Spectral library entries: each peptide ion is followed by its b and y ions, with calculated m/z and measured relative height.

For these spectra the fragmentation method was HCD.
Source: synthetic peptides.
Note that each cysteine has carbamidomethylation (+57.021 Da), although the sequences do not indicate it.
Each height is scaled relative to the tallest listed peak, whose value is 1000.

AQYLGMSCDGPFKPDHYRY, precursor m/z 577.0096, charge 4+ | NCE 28
(200.103, 650) <b(2)>
(319.656, 20) <y(4)(2+)>
(363.166, 230) <b(3)>
(408.205, 30) <y(9)(3+)>
(425.696, 50) <y(6)(2+)>
(427.212, 60) <y(10)(3+)>
(476.250, 30) <b(4)>
(489.743, 50) <y(7)(2+)>
(501.246, 40) <y(3)>
(518.898, 50) <y(12)(3+)>
(547.909, 170) <y(13)(3+)>
(563.277, 40) <y(8)(2+)>
(591.589, 110) <y(14)(3+)>
(610.596, 190) <y(15)(3+)>
(611.804, 110) <y(9)(2+)>
(638.305, 160) <y(4)>
(640.315, 440) <y(10)(2+)>
(648.291, 180) <y(16)(3+)>
(697.828, 260) <y(11)(2+)>
(702.645, 80) <y(17)(3+)>
(777.843, 200) <y(12)(2+)>
(821.359, 630) <y(13)(2+)>
(834.363, 30) <b(15)(2+)>
(850.384, 260) <y(6)>
(886.880, 100) <y(14)(2+)>
(915.390, 1000) <y(15)(2+)>
(971.932, 130) <y(16)(2+)>

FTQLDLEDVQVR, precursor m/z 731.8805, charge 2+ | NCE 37
(175.119, 390) <y(1)>
(249.123, 140) <b(2)>
(274.187, 120) <y(2)>
(377.182, 90) <b(3)>
(402.246, 190) <y(3)>
(490.266, 20) <b(4)>
(501.314, 1000) <y(4)>
(605.293, 20) <b(5)>
(616.341, 510) <y(5)>
(745.384, 550) <y(6)>
(858.468, 780) <y(7)>
(973.495, 1000) <y(8)>
(1086.579, 600) <y(9)>
(1214.638, 140) <y(10)>
(1315.685, 20) <y(11)>

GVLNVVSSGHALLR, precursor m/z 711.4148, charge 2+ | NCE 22
(483.293, 500) <b(5)>
(576.828, 500) <y(11)(2+)>
(633.370, 750) <y(12)(2+)>
(840.469, 750) <y(8)>
(939.537, 1000) <y(9)>

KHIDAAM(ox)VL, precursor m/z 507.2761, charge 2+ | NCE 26
(132.102, 130) <y(1)>
(231.170, 300) <y(2)>
(266.161, 50) <b(2)>
(318.677, 30) <b(6)(2+)>
(378.206, 70) <y(3)>
(379.245, 80) <b(3)>
(392.195, 1000) <b(7)(2+)>
(441.729, 420) <b(8)(2+)>
(449.243, 10) <y(4)>
(494.272, 50) <b(4)>
(520.280, 10) <y(5)>
(565.309, 50) <b(5)>
(635.307, 20) <y(6)>
(636.346, 180) <b(6)>
(748.391, 10) <y(7)>
(783.382, 820) <b(7)>
(882.450, 260) <b(8)>
(885.450, 10) <y(8)>

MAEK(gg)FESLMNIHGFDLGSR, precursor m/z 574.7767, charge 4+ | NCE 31
(175.119, 40) <y(1)>
(203.085, 260) <b(2)>
(287.636, 20) <b(4)(2+)>
(319.172, 100) <y(3)>
(332.127, 80) <b(3)>
(347.680, 50) <y(6)(2+)>
(361.171, 30) <b(5)(2+)>
(416.205, 10) <y(11)(3+)>
(425.692, 40) <b(6)(2+)>
(432.257, 300) <y(4)>
(444.720, 410) <y(8)(2+)>
(453.899, 20) <y(12)(3+)>
(469.208, 20) <b(7)(2+)>
(501.262, 140) <y(9)(2+)>
(547.283, 80) <y(5)>
(558.283, 360) <y(10)(2+)>
(574.265, 40) <b(4)>
(623.803, 1000) <y(11)(2+)>
(648.292, 30) <b(10)(2+)>
(655.660, 170) <y(16)(3+)>
(680.346, 370) <y(12)(2+)>
(694.352, 80) <y(6)>
(698.674, 40) <y(17)(3+)>
(721.334, 90) <b(5)>
(722.353, 230) <y(18)(3+)>
(723.862, 900) <y(13)(2+)>
(751.373, 570) <y(7)>
(788.383, 280) <y(14)(2+)>
(850.376, 50) <b(6)>
(861.917, 320) <y(15)(2+)>
(888.432, 490) <y(8)>
(937.408, 50) <b(7)>
(982.986, 30) <y(16)(2+)>
(1001.516, 70) <y(9)>
(1050.492, 20) <b(8)>
(1115.559, 60) <y(10)>
(1246.600, 30) <y(11)>